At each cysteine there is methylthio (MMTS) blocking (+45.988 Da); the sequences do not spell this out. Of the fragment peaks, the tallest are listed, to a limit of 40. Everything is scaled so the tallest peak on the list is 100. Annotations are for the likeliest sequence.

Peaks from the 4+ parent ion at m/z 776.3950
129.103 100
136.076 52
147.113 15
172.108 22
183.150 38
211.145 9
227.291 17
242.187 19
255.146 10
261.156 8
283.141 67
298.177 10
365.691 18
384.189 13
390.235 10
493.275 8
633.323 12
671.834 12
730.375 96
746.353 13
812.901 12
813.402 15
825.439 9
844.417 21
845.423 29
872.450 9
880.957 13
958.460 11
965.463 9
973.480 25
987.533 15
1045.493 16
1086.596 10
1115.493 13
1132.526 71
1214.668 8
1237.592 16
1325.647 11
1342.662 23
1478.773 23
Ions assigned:
m/z 129.103: y1-H2O
m/z 136.076: imm Y
m/z 147.113: y1
m/z 183.150: internal-PI-CO
m/z 211.145: internal-PI
m/z 242.187: b2
m/z 283.141: internal-PGQ
m/z 298.177: internal-PIS
m/z 365.691: y7(2+)
m/z 384.189: internal-TPGQ
m/z 390.235: y4
m/z 493.275: internal-PGQPI
m/z 633.323: y6
m/z 671.834: y13(2+)
m/z 730.375: y7
m/z 812.901: y16(2+)
m/z 813.402: y16(2+) 13C
m/z 844.417: y8
m/z 872.450: b16-NH3(2+)
m/z 880.957: b16(2+)
m/z 958.460: y9
m/z 987.533: b9
m/z 1045.493: y10
m/z 1086.596: b10
m/z 1115.493: y11-NH3
m/z 1132.526: y11
m/z 1214.668: b11
m/z 1325.647: y13-NH3
m/z 1342.662: y13
m/z 1478.773: b13
Leading candidate: LKPPGPYAYVQYTPGQPISSNNPNEGSVK (very strong, 99%)
PTMs: none
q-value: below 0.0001
Observed mass: 3101.551 Da

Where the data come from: The sample under study is from Arabidopsis thaliana. Sample conditions: strain: Col-0; material: seedlings, 7-day-old; extract: streptavidin pull-down of biotinylated proteins, on-bead trypsin digest. The digestion used trypsin. Instrument and fragmentation method: Orbitrap Exploris 480, HCD.